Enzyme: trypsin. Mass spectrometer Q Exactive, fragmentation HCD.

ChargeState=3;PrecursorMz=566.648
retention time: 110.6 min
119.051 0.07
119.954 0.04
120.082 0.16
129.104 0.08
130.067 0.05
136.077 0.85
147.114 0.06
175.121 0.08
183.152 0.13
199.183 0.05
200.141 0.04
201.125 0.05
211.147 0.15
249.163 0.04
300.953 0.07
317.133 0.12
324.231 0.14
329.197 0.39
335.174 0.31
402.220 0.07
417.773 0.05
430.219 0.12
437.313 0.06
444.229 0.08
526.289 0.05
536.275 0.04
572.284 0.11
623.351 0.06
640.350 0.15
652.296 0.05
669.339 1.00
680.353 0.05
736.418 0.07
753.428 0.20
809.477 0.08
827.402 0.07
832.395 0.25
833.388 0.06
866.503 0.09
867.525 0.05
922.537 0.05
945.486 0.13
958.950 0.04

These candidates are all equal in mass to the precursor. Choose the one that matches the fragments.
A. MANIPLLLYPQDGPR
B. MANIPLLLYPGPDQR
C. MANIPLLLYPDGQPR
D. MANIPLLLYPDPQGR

The answer is MANIPLLLYPQDGPR, option A. b and y ions matched to peaks: 13 for A, 11 for B, 11 for C and 11 for D.

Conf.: 99%
Peak labels: y1 (175.12), y3 (329.20), y4 (444.23), y5 (572.28), y6 (669.34), y6^2 (335.17), y7 (832.40), y8 (945.49), b3 (317.13), b4 (430.22), b6 (640.35), b7 (753.43), b8 (866.50), y6-NH3 (652.30), b7-NH3 (736.42), a4 (402.22), IP-CO internal (183.15), IP internal (211.15), IPL internal (324.23), Imm-Y (136.08)